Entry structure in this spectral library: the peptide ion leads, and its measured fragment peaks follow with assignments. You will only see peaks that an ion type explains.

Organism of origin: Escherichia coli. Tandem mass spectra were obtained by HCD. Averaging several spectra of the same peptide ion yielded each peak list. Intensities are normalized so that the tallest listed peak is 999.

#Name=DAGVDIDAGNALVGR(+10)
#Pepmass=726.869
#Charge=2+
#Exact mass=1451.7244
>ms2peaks
ion at 159.076, 799 a2
ion at 185.127, 652 y1
ion at 187.071, 999 b2
ion at 228.134, 147 internal AGV
ion at 242.148, 260 y2
ion at 244.092, 933 b3
ion at 272.124, 254 internal GVD
ion at 315.165, 178 a4
ion at 341.216, 150 y3
ion at 343.160, 177 b4
ion at 525.337, 156 y5
ion at 696.402, 299 y7
ion at 767.438, 752 y8
ion at 882.465, 577 y9
ion at 995.548, 330 y10
ion at 1110.574, 444 y11
Estimated probability: 99%